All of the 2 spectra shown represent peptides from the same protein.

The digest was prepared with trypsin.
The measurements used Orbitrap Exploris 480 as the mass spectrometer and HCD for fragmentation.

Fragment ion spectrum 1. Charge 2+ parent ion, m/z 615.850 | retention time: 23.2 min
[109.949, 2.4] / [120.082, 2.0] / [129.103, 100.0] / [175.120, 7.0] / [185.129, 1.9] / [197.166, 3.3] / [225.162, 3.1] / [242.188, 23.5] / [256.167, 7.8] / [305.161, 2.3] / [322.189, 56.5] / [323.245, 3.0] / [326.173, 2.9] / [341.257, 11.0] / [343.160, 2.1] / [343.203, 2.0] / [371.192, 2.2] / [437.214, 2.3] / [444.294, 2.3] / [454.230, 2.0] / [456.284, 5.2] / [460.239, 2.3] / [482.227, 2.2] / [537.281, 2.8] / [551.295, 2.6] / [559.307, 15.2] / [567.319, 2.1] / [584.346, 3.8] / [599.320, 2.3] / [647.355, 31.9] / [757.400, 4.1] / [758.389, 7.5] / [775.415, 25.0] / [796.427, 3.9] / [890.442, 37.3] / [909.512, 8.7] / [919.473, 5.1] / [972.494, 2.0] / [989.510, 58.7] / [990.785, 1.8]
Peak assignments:
120.082 → immonium F
175.120 → y1
225.162 → b2-NH3
242.188 → b2
305.161 → y2-NH3
322.189 → y2
323.245 → b3-H2O
326.173 → int PLD
341.257 → b3
437.214 → y3
454.230 → int DQPL
456.284 → b4
559.307 → y9++
567.319 → b5-NH3
584.346 → b5
647.355 → y5
757.400 → y6-H2O
758.389 → y6-NH3
775.415 → y6
890.442 → y7
909.512 → b8
989.510 → y8
Sequence: LKVDQPLDFR [firm]

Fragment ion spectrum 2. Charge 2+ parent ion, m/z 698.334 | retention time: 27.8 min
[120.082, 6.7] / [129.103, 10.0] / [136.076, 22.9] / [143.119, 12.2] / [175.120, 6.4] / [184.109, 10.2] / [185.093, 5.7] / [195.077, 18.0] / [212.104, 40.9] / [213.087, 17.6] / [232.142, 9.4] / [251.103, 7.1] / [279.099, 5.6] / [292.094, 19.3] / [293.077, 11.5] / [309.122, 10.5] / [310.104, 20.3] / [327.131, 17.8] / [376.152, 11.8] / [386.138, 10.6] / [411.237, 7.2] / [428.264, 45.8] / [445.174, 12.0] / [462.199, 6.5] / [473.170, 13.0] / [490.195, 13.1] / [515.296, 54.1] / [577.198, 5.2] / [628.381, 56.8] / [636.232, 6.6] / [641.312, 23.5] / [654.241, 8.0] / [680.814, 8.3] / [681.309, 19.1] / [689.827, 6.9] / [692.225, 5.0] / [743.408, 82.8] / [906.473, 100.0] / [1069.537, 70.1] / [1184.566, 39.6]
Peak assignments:
136.076 → immonium Y
175.120 → y1
184.109 → a2
185.093 → int SP
195.077 → b2-NH3
212.104 → b2
213.087 → int PD
232.142 → y2
251.103 → int DY-CO
279.099 → int DY
309.122 → b3-H2O
310.104 → b3-NH3
327.131 → b3
376.152 → int PDY
411.237 → y4-NH3
428.264 → y4
462.199 → a4
473.170 → b4-NH3
490.195 → b4
515.296 → y5
628.381 → y6
636.232 → b5-NH3
641.312 → y11++
654.241 → int PDYYD
689.827 → p-NH3++
743.408 → y7
906.473 → y8
1069.537 → y9
1184.566 → y10
Sequence: NPDYYDLSPVGR [firm]

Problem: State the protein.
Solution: DNA-directed RNA polymerase subunit beta (rpoB, A0A4P6HLU9, Solidesulfovibrio carbinolicus).

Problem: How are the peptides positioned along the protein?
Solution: NPDYYDLSPVGR (391-402), LKVDQPLDFR (409-418).

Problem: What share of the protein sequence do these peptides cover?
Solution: 2% (22 of 1369 residues).